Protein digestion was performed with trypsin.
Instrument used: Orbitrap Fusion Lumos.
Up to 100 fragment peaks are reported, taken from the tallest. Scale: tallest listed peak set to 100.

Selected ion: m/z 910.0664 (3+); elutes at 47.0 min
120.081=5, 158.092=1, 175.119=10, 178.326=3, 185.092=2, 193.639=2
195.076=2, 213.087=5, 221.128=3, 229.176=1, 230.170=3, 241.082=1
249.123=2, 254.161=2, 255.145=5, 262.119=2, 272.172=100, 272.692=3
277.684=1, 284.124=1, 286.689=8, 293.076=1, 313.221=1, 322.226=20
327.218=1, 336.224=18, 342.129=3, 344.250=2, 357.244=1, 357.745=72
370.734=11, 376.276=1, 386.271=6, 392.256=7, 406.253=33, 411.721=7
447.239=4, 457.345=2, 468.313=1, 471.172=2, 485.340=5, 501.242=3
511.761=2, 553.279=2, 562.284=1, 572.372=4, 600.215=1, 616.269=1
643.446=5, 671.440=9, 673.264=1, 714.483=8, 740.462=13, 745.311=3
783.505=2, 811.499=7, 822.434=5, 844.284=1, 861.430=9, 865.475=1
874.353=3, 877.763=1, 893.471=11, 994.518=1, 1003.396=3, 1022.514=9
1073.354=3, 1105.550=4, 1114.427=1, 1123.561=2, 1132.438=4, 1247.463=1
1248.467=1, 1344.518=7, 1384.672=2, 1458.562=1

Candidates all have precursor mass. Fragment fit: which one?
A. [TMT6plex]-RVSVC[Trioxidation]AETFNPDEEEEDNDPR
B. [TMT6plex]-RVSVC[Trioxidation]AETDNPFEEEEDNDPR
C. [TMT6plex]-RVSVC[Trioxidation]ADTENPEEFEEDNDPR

(A)
Matched b and y ions: 27 for A, 23 for B and 17 for C.

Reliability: highly likely, 90%
Fragment matches: 175.119 y1 | 272.172 y2 | 501.242 y4 | 616.269 y5 | 745.311 y6 | 874.353 y7 | 1003.396 y8 | 1132.438 y9 | 1247.463 y10 | 1344.518 y11 | 1458.562 y12 | 386.271 b1 | 193.639 b1++ | 485.340 b2 | 572.372 b3 | 286.689 b3++ | 671.440 b4 | 336.224 b4++ | 822.434 b5 | 411.721 b5++ | 893.471 b6 | 447.239 b6++ | 1022.514 b7 | 511.761 b7++ | 1123.561 b8 | 562.284 b8++ | 1384.672 b10 | 158.092 y1-NH3 | 254.161 y2-H2O | 255.145 y2-NH3 | 1114.427 y9-H2O | 468.313 b2-NH3 | 277.684 b3-H2O++ | 327.218 b4-H2O++ | 1105.550 b8-H2O | 553.279 b8-H2O++ | 457.345 a2 | 643.446 a4 | 865.475 a6 | 994.518 a7 | 185.092 int. PD-CO | 213.087 int. PD | 221.128 int. TF-CO | 249.123 int. TF | 262.119 int. FN | 342.129 int. PDE | 471.172 int. PDEE | 600.215 int. PDEEE | 120.081 imm F | 230.170 cleaved tag | 1248.467 y10 isotope